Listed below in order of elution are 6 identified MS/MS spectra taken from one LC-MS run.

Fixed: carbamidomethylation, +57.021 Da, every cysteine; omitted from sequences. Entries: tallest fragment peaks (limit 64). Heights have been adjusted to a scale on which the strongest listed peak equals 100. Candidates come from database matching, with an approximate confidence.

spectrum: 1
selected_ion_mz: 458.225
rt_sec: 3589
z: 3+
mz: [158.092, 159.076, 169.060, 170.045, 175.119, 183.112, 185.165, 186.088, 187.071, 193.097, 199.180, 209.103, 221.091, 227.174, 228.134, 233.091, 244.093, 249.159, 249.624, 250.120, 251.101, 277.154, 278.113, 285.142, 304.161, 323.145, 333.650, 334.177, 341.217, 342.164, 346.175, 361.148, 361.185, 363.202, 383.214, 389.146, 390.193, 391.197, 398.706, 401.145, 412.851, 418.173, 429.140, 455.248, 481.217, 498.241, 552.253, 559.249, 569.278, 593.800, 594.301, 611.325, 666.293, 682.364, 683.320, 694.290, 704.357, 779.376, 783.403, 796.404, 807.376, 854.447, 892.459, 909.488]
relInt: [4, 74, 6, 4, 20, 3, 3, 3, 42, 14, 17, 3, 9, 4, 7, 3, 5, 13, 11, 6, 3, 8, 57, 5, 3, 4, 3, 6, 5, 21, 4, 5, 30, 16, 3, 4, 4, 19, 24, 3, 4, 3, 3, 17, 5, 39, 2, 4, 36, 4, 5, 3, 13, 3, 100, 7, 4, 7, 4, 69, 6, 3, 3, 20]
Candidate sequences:
1) GEGGYLINAHGER (prob. 0.99)
Modified residues: none
Source protein: Succinate dehydrogenase flavoprotein subunit (sdhA, Q9I3D5)
Position in protein: 262-274
Observed mass: 1371.653 Da
Matched peaks:
y1-NH3	158.092
a2	159.076
b2-H2O	169.060
y1	175.119
int. NA	186.088
b2	187.071
int. GY-CO	193.097
int. LI-CO	199.180
int. AH	209.103
int. GY	221.091
int. LI	227.174
int. IN	228.134
b3	244.093
int. YL-CO	249.159
y4++	249.624
int. YL	277.154
int. GGY	278.113
y5++	285.142
y2	304.161
int. NAH	323.145
y6-NH3++	333.650
int. GYL	334.177
int. LIN	341.217
y6++	342.164
y3	361.185
y7-NH3++	390.193
int. GGYL	391.197
y7++	398.706
y8++	455.248
y4-NH3	481.217
y4	498.241
y5-NH3	552.253
b6-H2O	559.249
y5	569.278
y11++	593.800
y11++ 13C	594.301
y6-NH3	666.293
y6	683.320
y7-NH3	779.376
y7	796.404
y8-NH3	892.459
y8	909.488

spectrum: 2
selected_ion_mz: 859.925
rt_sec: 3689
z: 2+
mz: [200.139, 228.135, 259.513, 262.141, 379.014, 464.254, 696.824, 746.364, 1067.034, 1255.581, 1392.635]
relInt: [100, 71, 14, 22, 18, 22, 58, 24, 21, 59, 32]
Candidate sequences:
1) NIVHGINHTDIGADDK (prob. 0.90)
Modified residues: none
Source protein: Glyceraldehyde-3-phosphate dehydrogenase-like protein (gap2, Q02PG5)
Position in protein: 250-265
Observed mass: 1717.835 Da
Matched peaks:
a2	200.139
b2	228.135
y2	262.141
b4	464.254
y13++	696.824
y14++	746.364
y12	1255.581
y13	1392.635

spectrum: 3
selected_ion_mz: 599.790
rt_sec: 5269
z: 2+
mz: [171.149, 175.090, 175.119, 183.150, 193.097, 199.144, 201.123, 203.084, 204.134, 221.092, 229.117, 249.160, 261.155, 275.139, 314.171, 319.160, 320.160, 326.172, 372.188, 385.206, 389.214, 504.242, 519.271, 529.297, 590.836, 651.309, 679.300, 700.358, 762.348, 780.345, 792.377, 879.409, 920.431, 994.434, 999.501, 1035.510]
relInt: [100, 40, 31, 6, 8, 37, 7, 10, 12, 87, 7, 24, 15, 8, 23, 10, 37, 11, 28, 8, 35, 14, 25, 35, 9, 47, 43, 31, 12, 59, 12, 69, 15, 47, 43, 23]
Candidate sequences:
1) YGVVEFDQGGK (prob. 0.99)
Modified residues: none
Source protein: Glucose-1-phosphate thymidylyltransferase (rmlA, Q9HU22)
Position in protein: 145-155
Observed mass: 1197.565 Da
Matched peaks:
int. VV-CO	171.149
a2	193.097
int. VV	199.144
int. VE-CO	201.123
b2-H2O	203.084
y2	204.134
b2	221.092
int. VE	229.117
y3	261.155
b3	320.160
y4-NH3	372.188
int. GVVE	385.206
y4	389.214
y5	504.242
y6	651.309
y7-H2O	762.348
y7	780.345
y10	1035.510

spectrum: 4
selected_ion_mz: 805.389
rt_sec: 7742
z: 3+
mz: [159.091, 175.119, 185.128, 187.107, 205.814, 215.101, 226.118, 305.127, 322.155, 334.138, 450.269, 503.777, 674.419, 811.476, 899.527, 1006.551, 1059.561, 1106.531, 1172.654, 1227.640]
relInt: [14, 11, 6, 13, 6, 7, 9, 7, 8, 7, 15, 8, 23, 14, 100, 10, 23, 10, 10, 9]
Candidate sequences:
1) WYDEAHPSAGQLCPQTTALLR (prob. 0.90)
Modified residues: only the fixed ones
Source protein: Lipopolysaccharide biosynthetic protein LpxO1 (lpxO1, Q9HVQ9)
Position in protein: 113-133
Observed mass: 2413.145 Da
Matched peaks:
imm. W	159.091
y1	175.119
int. AL	185.128
int. PQ	226.118
a2	322.155
y8++	450.269
y6	674.419
y8	899.527
y9	1059.561
y10	1172.654

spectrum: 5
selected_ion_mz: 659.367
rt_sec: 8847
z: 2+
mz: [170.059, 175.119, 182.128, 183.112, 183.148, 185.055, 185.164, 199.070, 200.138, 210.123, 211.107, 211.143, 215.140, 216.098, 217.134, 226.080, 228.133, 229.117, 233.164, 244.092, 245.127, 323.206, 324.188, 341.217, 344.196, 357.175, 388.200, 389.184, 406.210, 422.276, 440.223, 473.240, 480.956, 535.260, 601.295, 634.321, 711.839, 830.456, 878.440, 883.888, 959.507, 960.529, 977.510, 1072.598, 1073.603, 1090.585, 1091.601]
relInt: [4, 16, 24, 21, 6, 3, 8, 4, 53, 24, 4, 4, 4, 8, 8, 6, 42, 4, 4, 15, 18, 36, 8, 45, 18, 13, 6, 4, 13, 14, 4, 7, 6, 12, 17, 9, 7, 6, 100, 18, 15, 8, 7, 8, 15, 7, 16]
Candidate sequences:
1) QVLVPFVEQMK (prob. 0.99)
Modified residues: none
Source protein: Uncharacterized protein (PA5414, Q9HTF0)
Position in protein: 198-208
Observed mass: 1316.719 Da
Matched peaks:
a2	200.138
b2-H2O	210.123
b2-NH3	211.107
int. PF-CO	217.134
b2	228.133
int. VE	229.117
int. PF	245.127
b3-H2O	323.206
b3-NH3	324.188
b3	341.217
int. VPF	344.196
int. VEQ	357.175
y3-H2O	388.200
y3-NH3	389.184
y3	406.210
b4-H2O	422.276
int. PFVE	473.240
int. PFVEQ	601.295
y5	634.321
y7	878.440
y8-H2O	959.507
y8	977.510
y9	1090.585

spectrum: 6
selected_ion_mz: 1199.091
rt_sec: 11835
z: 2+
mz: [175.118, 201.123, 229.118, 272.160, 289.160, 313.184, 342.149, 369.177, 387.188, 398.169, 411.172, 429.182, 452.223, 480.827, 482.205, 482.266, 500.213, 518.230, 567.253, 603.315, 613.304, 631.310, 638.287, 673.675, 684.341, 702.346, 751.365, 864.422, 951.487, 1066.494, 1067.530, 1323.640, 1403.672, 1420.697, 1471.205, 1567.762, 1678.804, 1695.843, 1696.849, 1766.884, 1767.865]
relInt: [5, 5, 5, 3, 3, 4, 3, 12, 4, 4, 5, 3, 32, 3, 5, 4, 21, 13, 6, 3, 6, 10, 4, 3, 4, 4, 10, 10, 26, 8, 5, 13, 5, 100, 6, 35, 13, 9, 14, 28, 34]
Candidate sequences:
1) EVMSAIAQFPGTVDSILADYNR (prob. 0.99)
Modified residues: none
Source protein: RNA polymerase sigma factor RpoD (rpoD, P26480)
Position in protein: 131-152
Observed mass: 2396.167 Da
Matched peaks:
y1	175.118
a2	201.123
b2	229.118
int. SAI	272.160
y2	289.160
int. IAQ	313.184
b3-H2O	342.149
b4-H2O	429.182
y3	452.223
b5-H2O	500.213
b5	518.230
y4	567.253
a6	603.315
b6-H2O	613.304
b6	631.310
y5	638.287
b7-H2O	684.341
b7	702.346
y6	751.365
y8	951.487
y12	1323.640
y13-NH3	1403.672
y13	1420.697
y14	1567.762
y15-NH3	1678.804
y15	1695.843
y15 13C	1696.849
y16	1766.884

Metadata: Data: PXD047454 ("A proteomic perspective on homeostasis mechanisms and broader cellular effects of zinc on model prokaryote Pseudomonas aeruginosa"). Biological source: Pseudomonas aeruginosa PAO1. Conditions of this sample: material: cells; medium: M9 minimal medium; time: 16 h (mid-log phase). Proteins were cut into peptides with trypsin. Instrument of acquisition: Q Exactive.